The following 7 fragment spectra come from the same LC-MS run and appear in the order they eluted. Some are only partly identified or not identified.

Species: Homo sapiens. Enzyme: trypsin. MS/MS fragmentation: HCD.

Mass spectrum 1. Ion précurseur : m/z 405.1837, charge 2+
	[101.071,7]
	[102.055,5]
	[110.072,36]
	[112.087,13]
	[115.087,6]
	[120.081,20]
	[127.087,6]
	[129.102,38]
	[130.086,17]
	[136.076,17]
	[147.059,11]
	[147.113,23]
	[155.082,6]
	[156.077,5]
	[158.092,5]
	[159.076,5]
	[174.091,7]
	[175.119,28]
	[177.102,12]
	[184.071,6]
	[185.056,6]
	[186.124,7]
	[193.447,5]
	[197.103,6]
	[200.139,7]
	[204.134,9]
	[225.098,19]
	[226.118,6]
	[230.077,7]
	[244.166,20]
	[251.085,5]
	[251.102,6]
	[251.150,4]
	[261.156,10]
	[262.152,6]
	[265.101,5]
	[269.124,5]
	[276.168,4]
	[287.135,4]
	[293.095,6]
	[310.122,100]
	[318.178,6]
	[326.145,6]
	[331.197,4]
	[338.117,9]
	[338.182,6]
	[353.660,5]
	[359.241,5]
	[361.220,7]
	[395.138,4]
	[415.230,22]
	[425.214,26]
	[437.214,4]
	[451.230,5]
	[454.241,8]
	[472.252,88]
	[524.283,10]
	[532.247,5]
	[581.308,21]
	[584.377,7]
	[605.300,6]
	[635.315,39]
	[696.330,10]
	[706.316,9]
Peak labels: 127.087 int. GP-CO | 129.102 y1-H2O | 130.086 y1-NH3 | 136.076 immonium Y | 147.059 a1 | 147.113 y1 | 155.082 int. GP | 186.124 y2-H2O | 204.134 y2 | 261.156 y3 | 269.124 int. GPGG | 310.122 a2 | 318.178 y4 | 338.117 b2 | 395.138 b3 | 415.230 y5 | 472.252 y6 | 635.315 y7
Rank 1: [+43.0058]-MYGPGGGK
Match probability: 99%

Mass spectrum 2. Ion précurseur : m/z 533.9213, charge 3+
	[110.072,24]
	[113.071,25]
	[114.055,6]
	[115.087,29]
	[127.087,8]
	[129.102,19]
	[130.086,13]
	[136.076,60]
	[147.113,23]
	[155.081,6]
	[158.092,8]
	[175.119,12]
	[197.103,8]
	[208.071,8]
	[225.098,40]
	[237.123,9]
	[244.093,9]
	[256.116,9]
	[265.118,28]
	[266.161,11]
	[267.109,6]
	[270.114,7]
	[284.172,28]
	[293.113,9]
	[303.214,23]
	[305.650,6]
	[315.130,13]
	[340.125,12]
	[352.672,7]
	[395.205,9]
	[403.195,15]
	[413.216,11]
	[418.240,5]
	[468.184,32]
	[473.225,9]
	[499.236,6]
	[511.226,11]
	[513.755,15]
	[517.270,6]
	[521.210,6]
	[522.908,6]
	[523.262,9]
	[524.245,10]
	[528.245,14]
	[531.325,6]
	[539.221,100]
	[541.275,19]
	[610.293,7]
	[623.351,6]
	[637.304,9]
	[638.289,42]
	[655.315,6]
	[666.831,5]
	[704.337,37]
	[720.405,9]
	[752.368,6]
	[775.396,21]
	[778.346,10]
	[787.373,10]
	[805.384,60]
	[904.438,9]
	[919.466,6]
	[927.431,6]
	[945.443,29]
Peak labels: 110.072 immonium H | 129.102 y1-H2O | 130.086 y1-NH3 | 136.076 immonium Y | 147.113 y1 | 197.103 a2 | 225.098 b2 | 237.123 int. TY-CO | 244.093 int. DQ | 265.118 int. TY | 266.161 y2-H2O | 267.109 int. EH | 270.114 b5 2+ | 284.172 y2 | 315.130 int. DQA | 340.125 b3 | 352.672 y5 2+ | 395.205 y3-H2O | 403.195 y6 2+ | 413.216 y3 | 468.184 b4 | 473.225 y7-NH3 2+ | 511.226 a5 | 521.210 b5-H2O | 523.262 y4-H2O | 524.245 y4-NH3 | 528.245 prec-NH3 3+ | 539.221 b5 | 541.275 y4 | 610.293 a6 | 638.289 b6 | 704.337 y5 | 778.346 b7-NH3 | 787.373 y6-H2O | 805.384 y6 | 945.443 y7-NH3
Rank 1: SHDQAVR[+0.9840]TYQEHK
Match probability: 99%

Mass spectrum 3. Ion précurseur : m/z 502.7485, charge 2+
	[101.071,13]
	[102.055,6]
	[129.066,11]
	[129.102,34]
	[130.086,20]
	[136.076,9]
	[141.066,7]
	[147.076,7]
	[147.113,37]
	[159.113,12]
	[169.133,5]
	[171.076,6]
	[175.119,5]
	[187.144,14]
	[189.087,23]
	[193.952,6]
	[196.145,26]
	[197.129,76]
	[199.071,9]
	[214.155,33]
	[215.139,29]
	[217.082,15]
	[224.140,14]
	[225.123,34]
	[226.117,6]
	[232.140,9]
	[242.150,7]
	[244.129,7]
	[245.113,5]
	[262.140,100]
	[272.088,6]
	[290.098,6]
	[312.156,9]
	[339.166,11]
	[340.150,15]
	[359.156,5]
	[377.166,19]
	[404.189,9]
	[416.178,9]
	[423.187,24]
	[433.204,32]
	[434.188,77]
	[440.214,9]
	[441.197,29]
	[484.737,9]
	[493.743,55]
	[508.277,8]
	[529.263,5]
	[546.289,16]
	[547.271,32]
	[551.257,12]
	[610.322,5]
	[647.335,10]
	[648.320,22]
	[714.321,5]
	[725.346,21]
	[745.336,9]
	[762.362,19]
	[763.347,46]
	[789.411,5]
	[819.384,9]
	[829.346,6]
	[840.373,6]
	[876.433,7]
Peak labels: 101.071 a1 | 129.102 y1-H2O | 130.086 y1-NH3 | 147.113 y1 | 187.144 int. TL-CO | 189.087 int. DT-CO | 197.129 int. TL-H2O | 199.071 int. DT-H2O | 214.155 a2 | 215.139 int. TL | 217.082 int. DT | 224.140 b2-H2O | 225.123 b2-NH3 | 242.150 b2 | 244.129 y2-H2O | 245.113 y2-NH3 | 262.140 y2 | 339.166 b3-H2O | 340.150 b3-NH3 | 359.156 y3-H2O | 377.166 y3 | 416.178 y4-H2O | 434.188 y4 | 440.214 b4-H2O | 441.197 b4-NH3 | 493.743 prec-H2O 2+ | 529.263 y5-H2O | 547.271 y5 | 610.322 b6-H2O | 648.320 y6 | 725.346 b7-H2O | 745.336 y7-H2O | 763.347 y7 | 840.373 b8-H2O | 876.433 y8
Rank 1: QLDTLGN[+0.9840]DK
Match probability: 99%

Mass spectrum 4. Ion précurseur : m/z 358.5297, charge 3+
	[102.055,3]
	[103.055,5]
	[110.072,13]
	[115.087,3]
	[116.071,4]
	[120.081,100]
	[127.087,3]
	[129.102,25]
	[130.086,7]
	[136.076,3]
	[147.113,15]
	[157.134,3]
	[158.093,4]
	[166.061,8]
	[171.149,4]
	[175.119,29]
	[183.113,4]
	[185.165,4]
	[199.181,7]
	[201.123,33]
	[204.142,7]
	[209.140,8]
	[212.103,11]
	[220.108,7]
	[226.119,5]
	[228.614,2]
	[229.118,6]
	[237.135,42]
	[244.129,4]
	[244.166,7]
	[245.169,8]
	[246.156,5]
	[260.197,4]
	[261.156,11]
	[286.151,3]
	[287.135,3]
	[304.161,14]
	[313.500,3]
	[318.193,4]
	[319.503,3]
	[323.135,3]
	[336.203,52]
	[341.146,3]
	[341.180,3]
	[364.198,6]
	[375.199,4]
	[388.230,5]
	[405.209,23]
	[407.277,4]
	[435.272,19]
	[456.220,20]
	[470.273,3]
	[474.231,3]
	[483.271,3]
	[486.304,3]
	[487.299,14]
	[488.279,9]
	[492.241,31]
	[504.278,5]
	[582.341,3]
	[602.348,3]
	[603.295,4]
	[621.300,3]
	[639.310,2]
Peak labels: 102.055 immonium E | 110.072 immonium H | 120.081 immonium F | 158.093 y1-NH3 | 175.119 y1 | 209.140 a2 | 237.135 b2 | 286.151 y2-H2O | 287.135 y2-NH3 | 304.161 y2 | 318.193 b3-H2O | 336.203 b3 | 405.209 y3 | 407.277 a4 | 435.272 b4 | 474.231 y4-H2O | 483.271 int. HVVF | 492.241 y4 | 582.341 b5 | 621.300 y5-H2O | 639.310 y5
Rank 1: VHVVFSTER
Match probability: 99%

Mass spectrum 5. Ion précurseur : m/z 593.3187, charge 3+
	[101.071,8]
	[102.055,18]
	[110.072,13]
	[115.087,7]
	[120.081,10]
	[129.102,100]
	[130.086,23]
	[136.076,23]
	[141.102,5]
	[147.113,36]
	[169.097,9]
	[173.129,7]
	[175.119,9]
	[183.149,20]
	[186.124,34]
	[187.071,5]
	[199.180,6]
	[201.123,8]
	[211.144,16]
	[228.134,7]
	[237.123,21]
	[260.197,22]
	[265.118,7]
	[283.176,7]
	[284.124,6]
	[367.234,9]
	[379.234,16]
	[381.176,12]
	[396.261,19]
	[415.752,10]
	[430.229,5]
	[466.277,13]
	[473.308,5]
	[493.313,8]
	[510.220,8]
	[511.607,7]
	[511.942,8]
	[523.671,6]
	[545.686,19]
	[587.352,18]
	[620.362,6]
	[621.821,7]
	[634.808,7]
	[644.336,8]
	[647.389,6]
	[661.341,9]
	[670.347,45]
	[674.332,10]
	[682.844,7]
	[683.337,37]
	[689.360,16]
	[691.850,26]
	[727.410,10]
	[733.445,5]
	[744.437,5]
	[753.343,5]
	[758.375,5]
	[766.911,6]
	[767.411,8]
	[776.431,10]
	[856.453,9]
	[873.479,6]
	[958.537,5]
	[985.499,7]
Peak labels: 102.055 immonium E | 129.102 y1-H2O | 130.086 y1-NH3 | 147.113 y1 | 169.097 b2-NH3 | 186.124 b2 | 260.197 y2 | 283.176 b3 | 284.124 int. PGE | 379.234 b4-NH3 | 381.176 int. PPGE | 396.261 b4 | 473.308 y4 | 493.313 b5 | 510.220 int. PPGEE | 634.808 y11-NH3 2+ | 647.389 b7 | 682.844 y12-H2O 2+ | 683.337 y12-NH3 2+ | 691.850 y12 2+ | 727.410 y6-NH3 | 744.437 y6 | 776.431 b8 | 856.453 y7-NH3 | 873.479 y7 | 985.499 y8-NH3
Rank 1: GKPLPPGEEERN[+0.9840]NVLK
Match probability: 80%
Not ruled out: GKPLPPGEEERNN[+0.9840]VLK (10%); GKPLPPGEEER[+0.9840]NNVLK (5%)
The fragments leave the site open.

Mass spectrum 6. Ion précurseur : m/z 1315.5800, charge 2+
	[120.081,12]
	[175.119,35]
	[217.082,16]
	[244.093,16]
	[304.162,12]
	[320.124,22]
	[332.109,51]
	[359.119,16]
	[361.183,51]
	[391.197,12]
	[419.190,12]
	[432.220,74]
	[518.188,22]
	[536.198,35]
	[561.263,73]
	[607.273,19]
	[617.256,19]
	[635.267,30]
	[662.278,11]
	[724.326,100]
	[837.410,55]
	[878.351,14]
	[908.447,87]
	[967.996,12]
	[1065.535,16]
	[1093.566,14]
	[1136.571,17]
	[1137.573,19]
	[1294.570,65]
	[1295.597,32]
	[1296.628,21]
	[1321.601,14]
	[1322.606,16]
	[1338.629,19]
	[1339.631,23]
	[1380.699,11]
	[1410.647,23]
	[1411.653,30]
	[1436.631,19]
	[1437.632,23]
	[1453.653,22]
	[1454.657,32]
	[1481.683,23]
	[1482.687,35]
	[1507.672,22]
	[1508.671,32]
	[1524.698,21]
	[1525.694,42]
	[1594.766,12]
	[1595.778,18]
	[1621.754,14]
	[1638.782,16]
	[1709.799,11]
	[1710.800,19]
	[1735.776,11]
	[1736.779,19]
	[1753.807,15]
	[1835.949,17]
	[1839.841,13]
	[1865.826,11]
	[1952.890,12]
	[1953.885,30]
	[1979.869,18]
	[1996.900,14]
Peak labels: 120.081 immonium F | 175.119 y1 | 217.082 b2 | 244.093 int. NE | 304.162 y2 | 320.124 int. DFG | 332.109 b3 | 359.119 int. NED | 361.183 y3 | 419.190 int. DFGV | 432.220 y4 | 518.188 b5-H2O | 536.198 b5 | 561.263 y5 | 607.273 a6 | 617.256 b6-H2O | 635.267 b6 | 724.326 y6 | 837.410 y7 | 878.351 b8 | 908.447 y8 | 1065.535 y9 | 1136.571 y10 | 1137.573 y10 isotope | 1321.601 y12-NH3 | 1322.606 y12-NH3 isotope | 1338.629 y12 | 1339.631 y12 isotope | 1436.631 y13-NH3 | 1437.632 y13-NH3 isotope | 1453.653 y13 | 1454.657 y13 isotope | 1507.672 y14-NH3 | 1508.671 y14-NH3 isotope | 1524.698 y14 | 1735.776 y16-NH3 | 1736.779 y16-NH3 isotope
Rank 1: SEDFGVNEDLADSDAR[+0.9840]ALYEAGER
Match probability: 99%

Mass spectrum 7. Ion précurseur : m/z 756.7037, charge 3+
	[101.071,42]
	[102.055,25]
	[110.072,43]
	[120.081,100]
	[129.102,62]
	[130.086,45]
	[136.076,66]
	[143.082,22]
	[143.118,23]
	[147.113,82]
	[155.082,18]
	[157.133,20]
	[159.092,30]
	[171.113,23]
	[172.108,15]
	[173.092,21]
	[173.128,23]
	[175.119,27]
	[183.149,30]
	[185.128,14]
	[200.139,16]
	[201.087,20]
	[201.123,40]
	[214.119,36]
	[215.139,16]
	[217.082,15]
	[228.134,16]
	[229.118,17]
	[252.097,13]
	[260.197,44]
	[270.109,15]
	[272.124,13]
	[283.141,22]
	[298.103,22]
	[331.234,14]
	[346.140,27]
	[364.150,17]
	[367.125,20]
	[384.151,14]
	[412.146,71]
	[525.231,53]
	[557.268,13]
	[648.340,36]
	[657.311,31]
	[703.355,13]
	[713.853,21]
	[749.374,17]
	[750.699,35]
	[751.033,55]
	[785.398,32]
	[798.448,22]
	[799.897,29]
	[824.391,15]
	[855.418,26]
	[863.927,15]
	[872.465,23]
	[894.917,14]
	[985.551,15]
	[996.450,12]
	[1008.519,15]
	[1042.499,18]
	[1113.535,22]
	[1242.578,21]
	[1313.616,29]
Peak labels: 101.071 a1 | 102.055 immonium E | 110.072 immonium H | 129.102 y1-H2O | 130.086 y1-NH3 | 147.113 y1 | 155.082 int. TA-H2O | 157.133 int. AI-CO | 173.092 int. TA | 185.128 int. AI | 200.139 int. NL-CO | 201.087 int. AE | 228.134 int. NL | 260.197 y2 | 272.124 int. AEA | 298.103 b3-NH3 | 331.234 y3 | 412.146 b4-NH3 | 525.231 b5-NH3 | 557.268 y10 2+ | 648.340 y6 | 657.311 y12 2+ | 713.853 y13 2+ | 749.374 y14 2+ | 750.699 prec-H2O 3+ | 751.033 prec-NH3 3+ | 785.398 y7 | 799.897 y15 2+ | 824.391 b8-H2O | 855.418 y16-NH3 2+ | 863.927 y16 2+ | 894.917 b17-H2O 2+ | 996.450 b19-NH3 2+ | 1008.519 b10-H2O | 1042.499 y9 | 1113.535 y10 | 1242.578 y11 | 1313.616 y12
Rank 1: QN[+0.9840]ANLQTAIAEAEQHGEMALK
Match probability: 90%
Not ruled out: QNAN[+0.9840]LQTAIAEAEQHGEMALK (10%)
The fragments leave the site open.